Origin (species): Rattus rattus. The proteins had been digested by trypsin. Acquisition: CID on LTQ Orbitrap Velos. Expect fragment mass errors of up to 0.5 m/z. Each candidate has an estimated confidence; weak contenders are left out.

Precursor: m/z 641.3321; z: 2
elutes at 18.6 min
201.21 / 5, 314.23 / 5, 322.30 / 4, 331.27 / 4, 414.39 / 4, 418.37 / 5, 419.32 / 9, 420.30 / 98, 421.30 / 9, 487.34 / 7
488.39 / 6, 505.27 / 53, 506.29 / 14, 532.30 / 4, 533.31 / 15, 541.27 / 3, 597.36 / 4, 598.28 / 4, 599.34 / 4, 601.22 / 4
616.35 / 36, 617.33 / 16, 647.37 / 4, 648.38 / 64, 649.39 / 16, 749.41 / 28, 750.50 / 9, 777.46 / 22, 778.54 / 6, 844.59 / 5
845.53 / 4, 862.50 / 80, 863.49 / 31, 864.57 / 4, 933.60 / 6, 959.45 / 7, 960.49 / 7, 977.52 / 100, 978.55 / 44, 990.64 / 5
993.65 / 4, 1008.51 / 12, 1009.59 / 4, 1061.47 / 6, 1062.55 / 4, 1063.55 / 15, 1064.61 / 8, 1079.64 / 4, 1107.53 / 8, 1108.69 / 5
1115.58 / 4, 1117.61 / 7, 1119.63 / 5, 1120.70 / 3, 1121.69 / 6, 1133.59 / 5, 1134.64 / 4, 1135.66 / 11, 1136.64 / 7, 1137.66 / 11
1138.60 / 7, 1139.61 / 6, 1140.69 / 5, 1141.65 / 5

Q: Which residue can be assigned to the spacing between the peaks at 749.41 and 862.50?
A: The residue matching the gap of 113.09 is leucine or isoleucine (L/I), residue mass 113.08.

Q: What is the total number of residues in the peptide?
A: It has 9 residues.

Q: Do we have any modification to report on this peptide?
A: Yes, the following: an iTRAQ 8-plex tag on the N-terminus.

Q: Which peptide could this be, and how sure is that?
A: [+304.2054]-DLDESSGVR [firm]

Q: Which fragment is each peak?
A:
420.30  b1
862.50  y8
648.38  b3
505.27  y5
863.49  y8 M+1
749.41  y7
777.46  b4
649.39  b3 M+1
533.31  b2
506.29  y5 M+1
1008.51  b7
750.50  y7 M+1
421.30  b1 M+1
1107.53  b8
487.34  y5-18
778.54  b4 M+1
933.60  b6-18
990.64  b7-18
1108.69  b8 M+1
314.23  y3-17
418.37  y4
1009.59  b7 M+1
331.27  y3

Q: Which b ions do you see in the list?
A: b1, b2, b3, b4, b7 and b8.

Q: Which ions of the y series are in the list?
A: y3, y4, y5, y7 and y8.